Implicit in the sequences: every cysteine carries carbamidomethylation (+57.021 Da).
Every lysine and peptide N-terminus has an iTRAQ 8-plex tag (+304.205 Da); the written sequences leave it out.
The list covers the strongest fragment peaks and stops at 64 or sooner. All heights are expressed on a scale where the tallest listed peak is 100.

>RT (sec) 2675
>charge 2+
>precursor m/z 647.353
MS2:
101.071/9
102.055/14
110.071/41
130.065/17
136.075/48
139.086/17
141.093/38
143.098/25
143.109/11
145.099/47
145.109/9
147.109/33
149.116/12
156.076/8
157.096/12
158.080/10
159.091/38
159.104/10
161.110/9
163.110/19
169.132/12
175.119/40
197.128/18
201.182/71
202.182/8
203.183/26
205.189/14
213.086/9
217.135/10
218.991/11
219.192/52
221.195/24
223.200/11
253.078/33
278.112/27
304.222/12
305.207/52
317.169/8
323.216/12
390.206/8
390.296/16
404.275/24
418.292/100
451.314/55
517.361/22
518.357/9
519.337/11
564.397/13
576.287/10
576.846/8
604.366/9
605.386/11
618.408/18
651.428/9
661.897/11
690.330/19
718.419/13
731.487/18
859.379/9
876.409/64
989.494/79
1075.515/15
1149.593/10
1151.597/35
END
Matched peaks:
immonium Q	101.071
immonium W	159.091
y1	175.119
y3	390.206
a1	390.296
b1	418.292
y4	576.287
b2	604.366
y5	690.330
b3	718.419
y6-NH3	859.379
y6	876.409
Top candidate: IWNWQSR 90%
Modified residues: only the fixed ones
Molecular formula: C53[13C]7H88N17[15N]O14
Calculated mass: 1292.6933 Da
Backbone bonds with an ion: 5 of 6
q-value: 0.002
From protein: Coatomer subunit alpha (C7M84_017565, A0A3R7NR42)
Organism: Penaeus vannamei
Precursor neutral mass: 1292.691 Da
Order not shown by the fragments: Q5-S6

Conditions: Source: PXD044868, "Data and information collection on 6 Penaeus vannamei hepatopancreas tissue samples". organism=Penaeus vannamei. The sample: material: hepatopancreas; treatment: white spot syndrome virus infection; time: 12 h post infection. Protease: trypsin. The peptides were measured on Q Exactive HF.